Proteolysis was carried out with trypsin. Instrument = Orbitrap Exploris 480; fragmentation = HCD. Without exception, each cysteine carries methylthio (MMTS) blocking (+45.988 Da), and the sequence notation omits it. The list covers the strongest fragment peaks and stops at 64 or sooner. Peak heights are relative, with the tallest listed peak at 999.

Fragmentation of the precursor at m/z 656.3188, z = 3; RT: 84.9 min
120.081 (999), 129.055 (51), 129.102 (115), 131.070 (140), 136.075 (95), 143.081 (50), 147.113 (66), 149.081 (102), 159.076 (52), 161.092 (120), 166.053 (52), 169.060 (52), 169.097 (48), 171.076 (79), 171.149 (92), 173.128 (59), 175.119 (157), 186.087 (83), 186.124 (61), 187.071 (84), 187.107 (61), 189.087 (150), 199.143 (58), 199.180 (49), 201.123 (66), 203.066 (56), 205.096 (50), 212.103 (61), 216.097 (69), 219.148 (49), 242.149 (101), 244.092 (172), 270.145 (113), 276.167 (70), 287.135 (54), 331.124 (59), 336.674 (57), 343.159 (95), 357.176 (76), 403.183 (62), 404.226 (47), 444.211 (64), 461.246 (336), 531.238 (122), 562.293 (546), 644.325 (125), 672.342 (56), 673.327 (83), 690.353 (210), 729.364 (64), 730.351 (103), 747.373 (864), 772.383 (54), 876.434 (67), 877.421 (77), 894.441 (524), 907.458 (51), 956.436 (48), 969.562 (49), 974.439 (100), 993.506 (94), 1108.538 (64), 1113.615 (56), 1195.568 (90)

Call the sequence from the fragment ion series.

Precursor record: m/z 656.3188 | charge 3+ | neutral mass 1965.935 Da.

y series read C-terminus first; origin at water plus a proton (19.018):
y1 175.119: +156.101 = R
y2 276.167: +101.048 = T
y3 404.226: +128.059 = Q
y4 461.246: +57.020 = G
y5 562.293: +101.047 = T
y6 690.353: +128.060 = Q
y7 747.373: +57.020 = G
y8 894.441: +147.068 = F
y9 993.506: +99.065 = V
y10 1108.538: +115.032 = D
y11 1195.568: +87.030 = S
From the last y ion up to MH+: 771.37 = an open gap

Series: b; read from: N-terminus; start: a proton (1.007):
b2 189.087: +188.080 = maybe G + M, or S + T; order not shown
b4 403.183: +214.096 = maybe D + V; order not shown
b5 531.238: +128.055 = Q
b6 644.325: +113.087 = L/I
b7 772.383: +128.058 = Q
b9 974.439: +202.056 = maybe D + S; order not shown

Sequence with mass gaps: <188.080><214.096>QLQSDVFGQTGQTR. Leu and Ile weigh the same, so both are written L.

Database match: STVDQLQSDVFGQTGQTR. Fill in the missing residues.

Gap 188.080 -> ST (188.080)
Gap 214.096 -> VD (214.095)
Total: 1965.939 Da calculated, 1965.935 Da from the precursor.

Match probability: 99%
Fragment ions:
m/z 120.081: imm(F)
m/z 159.076: internal TG
m/z 161.092: a2
m/z 171.076: b2-H2O
m/z 173.128: internal TV-CO
m/z 175.119: y1
m/z 186.087: internal GQ
m/z 189.087: b2
m/z 201.123: internal TV
m/z 203.066: internal SD
m/z 205.096: internal FG
m/z 216.097: internal QS
m/z 242.149: internal QL
m/z 244.092: internal DQ
m/z 270.145: b3-H2O
m/z 276.167: y2
m/z 287.135: internal GQT
m/z 331.124: internal QSD
m/z 336.674: y6-H2O++
m/z 343.159: internal VDQ
m/z 357.176: internal DQL
m/z 403.183: b4
m/z 404.226: y3
m/z 444.211: internal TVDQ
m/z 461.246: y4
m/z 531.238: b5
m/z 562.293: y5
m/z 644.325: b6
m/z 672.342: y6-H2O
m/z 673.327: y6-NH3
m/z 690.353: y6
m/z 729.364: y7-H2O
m/z 730.351: y7-NH3
m/z 747.373: y7
m/z 772.383: b7
m/z 876.434: y8-H2O
m/z 877.421: y8-NH3
m/z 894.441: y8
m/z 956.436: b9-H2O
m/z 974.439: b9
m/z 993.506: y9
m/z 1108.538: y10
m/z 1195.568: y11